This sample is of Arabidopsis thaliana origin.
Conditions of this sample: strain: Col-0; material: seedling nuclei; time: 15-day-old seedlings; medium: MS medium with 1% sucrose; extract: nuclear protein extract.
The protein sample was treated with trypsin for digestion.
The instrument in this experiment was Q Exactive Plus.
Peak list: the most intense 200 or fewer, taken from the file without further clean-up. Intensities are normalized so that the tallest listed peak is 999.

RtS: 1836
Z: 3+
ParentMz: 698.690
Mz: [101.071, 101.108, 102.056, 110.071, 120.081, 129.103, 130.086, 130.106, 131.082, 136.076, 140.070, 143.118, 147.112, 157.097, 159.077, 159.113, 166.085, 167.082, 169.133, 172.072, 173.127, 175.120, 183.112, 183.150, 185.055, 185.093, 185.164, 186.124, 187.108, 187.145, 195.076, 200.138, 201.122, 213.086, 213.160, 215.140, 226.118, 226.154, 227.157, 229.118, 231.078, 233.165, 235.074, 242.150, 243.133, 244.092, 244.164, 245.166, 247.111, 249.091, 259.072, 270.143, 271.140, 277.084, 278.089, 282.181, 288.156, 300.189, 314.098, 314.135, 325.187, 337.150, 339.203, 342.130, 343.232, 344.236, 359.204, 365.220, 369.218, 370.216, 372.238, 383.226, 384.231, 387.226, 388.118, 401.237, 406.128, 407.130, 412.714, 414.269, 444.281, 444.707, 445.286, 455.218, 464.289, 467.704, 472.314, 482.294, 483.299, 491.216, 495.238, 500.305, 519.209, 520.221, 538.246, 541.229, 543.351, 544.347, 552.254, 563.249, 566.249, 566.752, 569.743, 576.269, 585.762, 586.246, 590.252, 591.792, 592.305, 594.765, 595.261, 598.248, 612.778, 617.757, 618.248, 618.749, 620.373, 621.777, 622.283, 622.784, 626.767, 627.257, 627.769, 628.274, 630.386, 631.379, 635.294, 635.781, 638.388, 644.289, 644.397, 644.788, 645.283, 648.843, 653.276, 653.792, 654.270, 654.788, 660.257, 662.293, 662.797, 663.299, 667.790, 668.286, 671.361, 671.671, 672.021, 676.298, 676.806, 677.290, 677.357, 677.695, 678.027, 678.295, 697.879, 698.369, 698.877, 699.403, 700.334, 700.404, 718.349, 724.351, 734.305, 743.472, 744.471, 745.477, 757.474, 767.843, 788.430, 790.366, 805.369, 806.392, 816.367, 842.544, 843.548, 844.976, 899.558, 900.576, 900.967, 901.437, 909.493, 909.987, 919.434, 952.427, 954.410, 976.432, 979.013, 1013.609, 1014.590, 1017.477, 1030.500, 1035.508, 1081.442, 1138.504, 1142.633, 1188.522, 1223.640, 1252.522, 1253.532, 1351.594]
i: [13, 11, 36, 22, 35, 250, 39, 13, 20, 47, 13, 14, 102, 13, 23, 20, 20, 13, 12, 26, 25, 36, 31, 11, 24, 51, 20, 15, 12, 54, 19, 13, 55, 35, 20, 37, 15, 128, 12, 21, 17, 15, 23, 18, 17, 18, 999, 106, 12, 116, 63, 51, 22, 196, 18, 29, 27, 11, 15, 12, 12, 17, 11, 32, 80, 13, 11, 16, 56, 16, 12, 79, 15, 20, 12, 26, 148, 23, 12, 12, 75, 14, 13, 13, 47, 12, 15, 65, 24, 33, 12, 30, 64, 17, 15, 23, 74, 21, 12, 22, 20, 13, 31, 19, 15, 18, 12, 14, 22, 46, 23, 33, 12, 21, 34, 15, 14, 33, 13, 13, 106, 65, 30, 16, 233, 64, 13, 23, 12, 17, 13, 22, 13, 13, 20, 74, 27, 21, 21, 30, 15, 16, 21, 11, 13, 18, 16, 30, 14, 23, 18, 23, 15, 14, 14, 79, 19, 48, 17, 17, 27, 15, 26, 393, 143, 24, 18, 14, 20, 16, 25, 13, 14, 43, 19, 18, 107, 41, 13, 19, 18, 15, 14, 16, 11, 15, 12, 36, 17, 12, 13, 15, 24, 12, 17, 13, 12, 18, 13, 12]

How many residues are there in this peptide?
19 residues long.

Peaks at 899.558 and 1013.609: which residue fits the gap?
The residue mass of asparagine (N) is 114.043, which matches the gap of 114.051.

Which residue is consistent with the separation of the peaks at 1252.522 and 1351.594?
Peak-to-peak difference 99.072; matches valine (V), residue mass 99.068.

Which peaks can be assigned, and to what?
y1: 147.11
y2: 244.16
y3: 343.23
y4: 444.28
y5: 543.35
y6: 630.39
y7: 743.47
y7²⁺: 372.24
y8: 842.54
y9: 899.56
y10: 1013.61
y11: 1142.63
y15²⁺: 788.43
y16²⁺: 844.98
y17²⁺: 909.49
b2: 277.08
b3: 406.13
b4: 519.21
b6: 718.35
b7: 805.37
b8: 952.43
b9: 1081.44
b9²⁺: 541.23
b10²⁺: 598.25
b11: 1252.52
b11²⁺: 626.77
b12: 1351.59
b12²⁺: 676.30
y1-H2O: 129.10
y1-NH3: 130.09
y2-H2O: 226.15
y17-NH3²⁺: 900.97
b2-CH4SO: 213.09
b2-H2O: 259.07
b3-CH4SO: 342.13
b3-H2O: 388.12
b4-CH4SO: 455.22
b6-H2O: 700.33
b8-H2O²⁺: 467.70
b11-CH4SO: 1188.52
b11-H2O²⁺: 617.76
b11-NH3²⁺: 618.25
b12-NH3²⁺: 667.79
b14-NH3²⁺: 767.84
a2: 249.09
a4: 491.22
prec-CH4SO³⁺: 677.36
AS-CO internal: 131.08
GV internal: 157.10
AS internal: 159.08
SV-CO internal: 159.11
NG internal: 172.07
LS-CO internal: 173.13
LS-H2O internal: 183.11
VL-CO internal: 185.16
SV internal: 187.11
KA internal: 200.14
LS internal: 201.12
VL internal: 213.16
EI-CO internal: 215.14
SM(ox) internal: 235.07
EI internal: 243.13
EN internal: 244.09
SVT-H2O internal: 270.14
NGV internal: 271.14
SVT internal: 288.16
SVTV internal: 387.23
LSVT internal: 401.24
K immonium: 101.11
E immonium: 102.06
y1-H2O 13C: 130.11
y2-H2O 13C: 227.16
y2 13C: 245.17
b2 13C: 278.09
y3 13C: 344.24
b3 13C: 407.13
y4 13C: 445.29
b11-NH3²⁺ 13C: 618.75
b12-NH3²⁺ 13C: 668.29
prec-CH4SO³⁺ 13C: 677.70
prec-CH4SO³⁺ 13C2: 678.03
y7 13C: 744.47
y7 13C2: 745.48
y8 13C: 843.55
y17²⁺ 13C: 909.99
b11 13C: 1253.53

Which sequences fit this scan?
- M(ox)EEIKASM(ox)ENGVLSVTVPK | 0.99

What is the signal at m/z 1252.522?
The ion b11 gives the peak at m/z 1252.522; it corresponds to the first 11 residues (MEEIKASMENG), charge 1+.

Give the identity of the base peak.
The peak at m/z 244.164 is the ion y2, which here means the last 2 residues (PK), charge 1+.

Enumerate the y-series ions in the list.
y1, y2, y3, y4, y5, y6, y7, y8, y9, y10, y11, y15, y16 and y17.